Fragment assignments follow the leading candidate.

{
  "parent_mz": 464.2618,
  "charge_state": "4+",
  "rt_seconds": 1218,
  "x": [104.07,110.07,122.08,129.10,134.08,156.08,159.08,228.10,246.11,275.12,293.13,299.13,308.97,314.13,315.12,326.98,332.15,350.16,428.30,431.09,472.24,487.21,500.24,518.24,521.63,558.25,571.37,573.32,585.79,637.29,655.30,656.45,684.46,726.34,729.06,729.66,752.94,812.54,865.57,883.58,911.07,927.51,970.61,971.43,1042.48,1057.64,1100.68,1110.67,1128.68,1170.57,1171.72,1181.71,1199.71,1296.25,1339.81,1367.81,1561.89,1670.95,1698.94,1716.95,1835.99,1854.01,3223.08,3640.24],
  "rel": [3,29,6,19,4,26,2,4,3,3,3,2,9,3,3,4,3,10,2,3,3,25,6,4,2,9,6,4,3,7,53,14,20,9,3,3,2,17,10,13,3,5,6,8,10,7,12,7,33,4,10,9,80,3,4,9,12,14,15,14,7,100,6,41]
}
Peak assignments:
  156.08 y_1 +H
  293.13 y_2 +H
  350.16 y_3 +G
  487.21 y_4 +H
  558.25 y_5 +A
  655.30 y_6 +P
  726.34 y_7 +A
  1042.48 y_11
  1170.57 y_12 +K
  585.79 y_12(2+)
  571.37 b_5
  812.54 b_7 +LK
  883.58 b_8 +A
  970.61 b_9 +S
  1057.64 b_10 +S
  1128.68 b_11 +A
  1199.71 b_12 +A
  1367.81 b_14 +PA
  752.94 b_15(2+) +H
  1561.89 b_16 +G
  1698.94 b_17 +H
  275.12 y_2-18
  332.15 y_3-18
  865.57 b_8-18
  1110.67 b_11-18
  1181.71 b_12-18
  1100.68 a_11
  1171.72 a_12
  1339.81 a_14
  1670.95 a_17
  927.51 precursor(2+)
  1854.01 precursor
  159.08 AS internal
  228.10 ASS-18 internal
  246.11 ASS internal
  500.24 PAHGH internal
  110.07 imm H
Proposed sequence: KRSKALKASSAAPAHGHH [99%]
Formula: C79H132N30O22; Calculated mass: 1853.0132 Da; Error: +2.6 ppm; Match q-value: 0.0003; Protein: ATP synthase F(0) complex subunit j, mitochondrial (ATP5MJ, P14790); Species: Bos taurus

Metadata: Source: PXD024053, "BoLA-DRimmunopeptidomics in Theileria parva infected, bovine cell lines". The sample material stems from Bos taurus. Digestion protocol: none (no protease).